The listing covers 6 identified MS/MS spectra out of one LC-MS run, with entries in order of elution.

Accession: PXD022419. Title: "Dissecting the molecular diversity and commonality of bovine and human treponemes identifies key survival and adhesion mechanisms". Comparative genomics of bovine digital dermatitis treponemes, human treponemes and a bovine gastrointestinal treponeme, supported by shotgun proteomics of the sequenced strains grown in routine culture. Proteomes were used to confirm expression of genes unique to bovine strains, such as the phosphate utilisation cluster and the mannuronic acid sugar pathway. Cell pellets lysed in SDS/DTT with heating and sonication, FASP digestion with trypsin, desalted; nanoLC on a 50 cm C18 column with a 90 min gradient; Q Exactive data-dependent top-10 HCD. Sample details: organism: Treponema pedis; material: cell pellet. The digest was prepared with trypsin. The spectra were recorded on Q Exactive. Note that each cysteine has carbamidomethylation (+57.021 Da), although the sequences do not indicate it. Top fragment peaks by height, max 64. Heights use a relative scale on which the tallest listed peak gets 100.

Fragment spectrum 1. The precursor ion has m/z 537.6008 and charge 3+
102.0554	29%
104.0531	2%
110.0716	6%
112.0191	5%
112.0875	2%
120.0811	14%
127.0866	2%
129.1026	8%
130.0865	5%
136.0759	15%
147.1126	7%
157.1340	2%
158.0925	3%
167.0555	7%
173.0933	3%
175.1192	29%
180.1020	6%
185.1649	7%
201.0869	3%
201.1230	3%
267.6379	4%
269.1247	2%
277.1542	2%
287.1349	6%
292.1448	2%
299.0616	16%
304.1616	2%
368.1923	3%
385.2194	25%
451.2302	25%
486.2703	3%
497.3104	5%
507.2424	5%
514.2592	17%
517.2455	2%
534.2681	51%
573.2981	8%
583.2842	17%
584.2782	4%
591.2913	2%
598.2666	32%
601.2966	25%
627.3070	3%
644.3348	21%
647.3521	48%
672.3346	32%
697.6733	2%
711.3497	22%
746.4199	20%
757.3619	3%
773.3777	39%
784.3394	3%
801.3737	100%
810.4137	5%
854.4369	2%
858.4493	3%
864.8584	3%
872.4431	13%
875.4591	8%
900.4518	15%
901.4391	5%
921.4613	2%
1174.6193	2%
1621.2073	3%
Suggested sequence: RLDESAEVIM(+15.99)FER (confident)
Fragment annotation: 102.0554 = imm. E, 104.0531 = imm. M, 112.0875 = imm. R-NH3, 120.0811 = imm. F, 127.0866 = b2-NH3^2+, 158.0925 = y1-NH3, 173.0933 = int(AE-CO), 175.1192 = y1, 201.0869 = int(AE), 287.1349 = y2-NH3, 292.1448 = b5-H2O^2+, 304.1616 = y2, 368.1923 = b3-NH3, 385.2194 = b3, 451.2302 = y3, 486.2703 = a4, 514.2592 = b4, 534.2681 = y4-CH4SO, 573.2981 = a5, 583.2842 = b5-H2O, 598.2666 = y4, 601.2966 = b5, 644.3348 = a6, 647.3521 = y5-CH4SO, 672.3346 = b6, 711.3497 = y5, 746.4199 = y6-CH4SO, 773.3777 = a7, 801.3737 = b7, 810.4137 = y6, 875.4591 = y7-CH4SO

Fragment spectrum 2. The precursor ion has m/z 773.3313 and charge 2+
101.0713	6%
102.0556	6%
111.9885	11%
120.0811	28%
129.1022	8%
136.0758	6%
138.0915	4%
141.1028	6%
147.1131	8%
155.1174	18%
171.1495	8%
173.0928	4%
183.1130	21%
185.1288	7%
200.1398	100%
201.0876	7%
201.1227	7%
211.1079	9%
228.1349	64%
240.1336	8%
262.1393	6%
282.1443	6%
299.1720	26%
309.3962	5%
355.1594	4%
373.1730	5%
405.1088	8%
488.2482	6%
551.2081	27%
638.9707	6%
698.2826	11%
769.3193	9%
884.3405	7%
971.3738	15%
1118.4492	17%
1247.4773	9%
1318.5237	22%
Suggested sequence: NLAEFSDAFCEDK (confident)
Fragment annotation: 102.0556 = imm. E, 120.0811 = imm. F, 129.1022 = y1-H2O, 147.1131 = y1, 173.0928 = int(AE-CO), 185.1288 = int(LA), 200.1398 = a2, 201.0876 = int(AE), 211.1079 = b2-NH3, 228.1349 = b2, 262.1393 = y2, 282.1443 = b3-NH3, 299.1720 = b3, 373.1730 = y3-H2O, 405.1088 = int(CED), 551.2081 = y4, 698.2826 = y5, 769.3193 = y6, 884.3405 = y7, 971.3738 = y8, 1118.4492 = y9, 1247.4773 = y10, 1318.5237 = y11

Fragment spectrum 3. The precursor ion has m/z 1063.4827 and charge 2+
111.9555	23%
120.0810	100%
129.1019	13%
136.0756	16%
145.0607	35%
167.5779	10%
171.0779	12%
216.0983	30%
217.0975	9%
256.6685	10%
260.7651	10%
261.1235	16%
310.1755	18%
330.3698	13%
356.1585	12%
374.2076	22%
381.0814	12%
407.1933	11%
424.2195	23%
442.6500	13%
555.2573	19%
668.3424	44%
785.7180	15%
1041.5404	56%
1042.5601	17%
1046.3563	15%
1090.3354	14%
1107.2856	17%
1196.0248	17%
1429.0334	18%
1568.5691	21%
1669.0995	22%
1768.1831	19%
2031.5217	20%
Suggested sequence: SGAFSAGGYDGDPYILMNYK (fairly confident)
Fragment annotation: 120.0810 = imm. F, 129.1019 = y1-H2O, 136.0756 = imm. Y, 145.0607 = b2, 216.0983 = b3, 261.1235 = int(PY), 310.1755 = y2, 374.2076 = int(PYI), 407.1933 = y3-NH3, 424.2195 = y3, 555.2573 = y4, 668.3424 = y5, 1041.5404 = y8

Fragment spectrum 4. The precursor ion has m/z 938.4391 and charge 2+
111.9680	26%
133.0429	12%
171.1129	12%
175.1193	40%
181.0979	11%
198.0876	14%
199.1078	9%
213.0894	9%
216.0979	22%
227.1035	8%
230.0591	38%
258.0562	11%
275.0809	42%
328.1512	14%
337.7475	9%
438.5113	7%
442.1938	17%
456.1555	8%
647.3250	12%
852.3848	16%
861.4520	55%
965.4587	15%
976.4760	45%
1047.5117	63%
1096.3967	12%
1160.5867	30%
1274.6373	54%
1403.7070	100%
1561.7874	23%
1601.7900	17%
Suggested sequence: CNPTENLADTINNMIR (confident)
Fragment annotation: 133.0429 = a1, 171.1129 = int(PT-CO), 175.1193 = y1, 199.1078 = int(PT), 258.0562 = b2-NH3, 275.0809 = b2, 456.1555 = b4-NH3, 647.3250 = y5, 861.4520 = y7, 976.4760 = y8, 1047.5117 = y9, 1160.5867 = y10, 1274.6373 = y11, 1403.7070 = y12, 1601.7900 = y14

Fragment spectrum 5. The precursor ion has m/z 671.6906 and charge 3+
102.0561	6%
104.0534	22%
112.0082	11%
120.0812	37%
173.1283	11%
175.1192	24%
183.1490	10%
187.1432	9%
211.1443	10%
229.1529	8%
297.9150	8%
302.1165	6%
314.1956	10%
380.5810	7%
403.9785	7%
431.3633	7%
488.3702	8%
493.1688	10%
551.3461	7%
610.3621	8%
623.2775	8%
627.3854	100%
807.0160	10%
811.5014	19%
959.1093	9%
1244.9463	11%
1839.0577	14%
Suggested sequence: QDHEIFSMTLALPIIER (fairly confident)
Fragment annotation: 102.0561 = imm. E, 104.0534 = imm. M, 120.0812 = imm. F, 175.1192 = y1, 183.1490 = int(LP-CO), 211.1443 = int(LP), 314.1956 = y5^2+, 493.1688 = b4-NH3, 610.3621 = y5-NH3, 623.2775 = b5, 627.3854 = y5, 811.5014 = y7

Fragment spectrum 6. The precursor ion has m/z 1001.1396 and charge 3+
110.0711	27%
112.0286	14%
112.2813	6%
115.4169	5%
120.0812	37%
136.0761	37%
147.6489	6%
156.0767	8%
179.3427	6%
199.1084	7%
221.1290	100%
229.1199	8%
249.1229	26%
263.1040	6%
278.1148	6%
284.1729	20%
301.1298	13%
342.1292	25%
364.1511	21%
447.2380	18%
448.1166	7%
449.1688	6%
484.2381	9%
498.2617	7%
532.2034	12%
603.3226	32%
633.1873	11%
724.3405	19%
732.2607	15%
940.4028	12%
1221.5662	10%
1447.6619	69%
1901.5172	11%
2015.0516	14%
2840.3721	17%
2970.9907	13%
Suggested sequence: TFDADYNLLDSSVIPEDCMVLGVYHK (fairly confident)
Fragment annotation: 110.0711 = imm. H, 120.0812 = imm. F, 136.0761 = imm. Y, 221.1290 = a2, 229.1199 = int(LD), 249.1229 = b2, 263.1040 = int(FD), 278.1148 = int(YN), 284.1729 = y2, 301.1298 = int(YH), 342.1292 = int(PED), 364.1511 = b3, 447.2380 = y3, 449.1688 = int(FDAD), 532.2034 = b5-H2O, 603.3226 = y5, 724.3405 = y12^2+, 940.4028 = b8, 1221.5662 = y10, 1447.6619 = y12